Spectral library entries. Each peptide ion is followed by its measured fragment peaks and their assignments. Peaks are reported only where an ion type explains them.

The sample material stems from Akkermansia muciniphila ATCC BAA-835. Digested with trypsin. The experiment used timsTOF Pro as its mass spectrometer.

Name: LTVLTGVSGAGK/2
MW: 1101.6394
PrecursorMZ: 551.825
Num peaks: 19
215.135 7 b2
275.169 4 y3
296.197 14 b3-H2O
314.206 6 b3
332.195 8 y4
399.293 4 a4
415.251 3 int TVLT
419.223 9 y5
427.288 6 b4
486.777 5 y11-NH3++
510.322 3 b5-H2O
567.349 2 b6-H2O
575.314 45 y7
658.346 6 y8-H2O
676.358 100 y8
771.438 7 y9-H2O
789.442 76 y9
888.511 22 y10
989.547 10 y11
P(correct): 99%

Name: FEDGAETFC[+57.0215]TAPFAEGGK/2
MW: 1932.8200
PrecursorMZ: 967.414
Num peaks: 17
261.154 1 y3
277.121 2 b2
461.237 2 y5
520.202 3 b5
608.311 1 y6
649.239 6 b6
687.338 2 y7-H2O
705.352 17 y7
722.299 1 a7
732.286 1 b7-H2O
750.291 1 b7
776.387 2 y8
820.350 1 y16-H2O++
1057.387 2 b9
1184.539 6 y11
1657.705 16 y16
1933.825 100 p
P(correct): 99%

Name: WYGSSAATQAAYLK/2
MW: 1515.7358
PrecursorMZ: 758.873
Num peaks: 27
260.192 6 y2
322.156 79 a2
350.149 18 b2
407.170 6 b3
423.257 10 y3
494.201 6 b4
494.296 10 y4
563.222 9 b5-H2O
565.330 16 y5
634.266 7 b6-H2O
652.270 13 b6
656.824 6 y13-H2O++
665.834 9 y13++
693.393 19 y6
723.307 4 b7
749.869 8 p-H2O++
794.437 28 y7
824.351 3 b8
865.474 37 y8
936.511 26 y9
1023.537 6 y10
1024.543 7 y10 isotope
1092.554 6 y11-H2O
1110.567 10 y11
1149.589 6 y12-H2O
1167.602 36 y12
1516.738 100 p
P(correct): 99%